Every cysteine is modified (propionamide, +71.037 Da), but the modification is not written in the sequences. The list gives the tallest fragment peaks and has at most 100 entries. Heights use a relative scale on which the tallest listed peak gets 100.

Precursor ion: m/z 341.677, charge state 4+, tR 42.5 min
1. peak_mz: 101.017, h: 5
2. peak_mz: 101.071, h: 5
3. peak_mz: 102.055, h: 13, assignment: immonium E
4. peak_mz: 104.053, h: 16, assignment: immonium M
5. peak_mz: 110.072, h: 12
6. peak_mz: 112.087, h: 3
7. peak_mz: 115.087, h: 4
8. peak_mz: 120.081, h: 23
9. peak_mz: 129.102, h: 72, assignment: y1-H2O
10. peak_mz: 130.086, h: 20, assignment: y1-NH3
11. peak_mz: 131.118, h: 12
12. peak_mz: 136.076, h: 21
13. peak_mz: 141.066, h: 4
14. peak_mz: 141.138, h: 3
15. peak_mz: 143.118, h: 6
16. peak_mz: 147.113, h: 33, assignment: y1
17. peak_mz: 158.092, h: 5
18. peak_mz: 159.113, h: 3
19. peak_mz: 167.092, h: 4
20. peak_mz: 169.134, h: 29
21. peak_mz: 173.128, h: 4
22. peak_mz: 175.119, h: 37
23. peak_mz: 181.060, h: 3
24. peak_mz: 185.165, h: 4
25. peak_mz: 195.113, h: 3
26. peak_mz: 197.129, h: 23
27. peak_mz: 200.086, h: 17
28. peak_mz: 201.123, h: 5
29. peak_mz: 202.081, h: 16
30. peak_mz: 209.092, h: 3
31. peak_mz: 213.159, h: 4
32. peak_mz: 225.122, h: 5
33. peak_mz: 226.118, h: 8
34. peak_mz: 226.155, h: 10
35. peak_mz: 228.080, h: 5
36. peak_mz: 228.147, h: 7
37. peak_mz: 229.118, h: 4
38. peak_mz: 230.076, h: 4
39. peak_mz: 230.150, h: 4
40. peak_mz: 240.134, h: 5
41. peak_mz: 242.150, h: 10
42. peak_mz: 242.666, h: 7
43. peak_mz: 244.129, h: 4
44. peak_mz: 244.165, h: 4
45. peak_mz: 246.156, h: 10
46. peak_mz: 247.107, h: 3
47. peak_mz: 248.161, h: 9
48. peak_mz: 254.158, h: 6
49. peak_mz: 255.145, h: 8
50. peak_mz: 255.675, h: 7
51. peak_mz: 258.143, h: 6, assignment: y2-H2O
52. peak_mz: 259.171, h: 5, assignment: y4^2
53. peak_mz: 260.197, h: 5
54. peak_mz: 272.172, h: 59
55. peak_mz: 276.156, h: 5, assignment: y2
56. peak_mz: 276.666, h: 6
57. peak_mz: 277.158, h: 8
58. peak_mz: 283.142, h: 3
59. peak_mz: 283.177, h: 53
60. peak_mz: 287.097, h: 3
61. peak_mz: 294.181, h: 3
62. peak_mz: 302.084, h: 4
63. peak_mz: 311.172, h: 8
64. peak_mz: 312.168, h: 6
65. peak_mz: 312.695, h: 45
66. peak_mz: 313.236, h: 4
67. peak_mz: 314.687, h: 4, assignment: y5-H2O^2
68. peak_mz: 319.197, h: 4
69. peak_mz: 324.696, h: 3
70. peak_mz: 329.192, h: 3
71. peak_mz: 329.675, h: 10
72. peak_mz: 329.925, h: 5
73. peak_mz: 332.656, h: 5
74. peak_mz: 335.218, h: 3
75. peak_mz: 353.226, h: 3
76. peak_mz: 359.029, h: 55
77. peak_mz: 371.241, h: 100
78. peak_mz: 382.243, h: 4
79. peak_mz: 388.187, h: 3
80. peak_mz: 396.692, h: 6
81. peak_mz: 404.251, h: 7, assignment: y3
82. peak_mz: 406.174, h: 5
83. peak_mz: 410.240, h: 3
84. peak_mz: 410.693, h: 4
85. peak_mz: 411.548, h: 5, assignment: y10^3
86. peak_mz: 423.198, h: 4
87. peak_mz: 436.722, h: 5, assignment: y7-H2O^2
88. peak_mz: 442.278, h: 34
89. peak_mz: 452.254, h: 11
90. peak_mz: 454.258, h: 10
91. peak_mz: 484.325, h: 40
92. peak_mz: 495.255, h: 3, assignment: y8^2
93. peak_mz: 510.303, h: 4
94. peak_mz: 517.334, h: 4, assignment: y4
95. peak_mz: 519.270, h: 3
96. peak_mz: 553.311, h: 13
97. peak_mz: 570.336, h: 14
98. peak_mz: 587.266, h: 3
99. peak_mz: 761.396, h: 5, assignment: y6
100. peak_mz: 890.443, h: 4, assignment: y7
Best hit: MDKVEDELKEK
Estimated confidence: probable, 90%
Mods: none
Elemental formula: C57H98N14O22S
Monoisotopic mass: 1362.6701 Da
Intensity explained: 18%
Cleavages seen: 8 of 10
Residues whose order the peaks leave open: D2-K3, D6-E7

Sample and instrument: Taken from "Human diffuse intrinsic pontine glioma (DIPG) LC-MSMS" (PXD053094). Sample source (organism): Homo sapiens. Conditions of this sample: material: anti-Flag immunoprecipitate from whole-cell lysate; extract: Flag affinity pull-down, SDS-PAGE gel bands. Digestion was done with trypsin. Peptides were fragmented with HCD and the spectra were recorded on Q Exactive HF.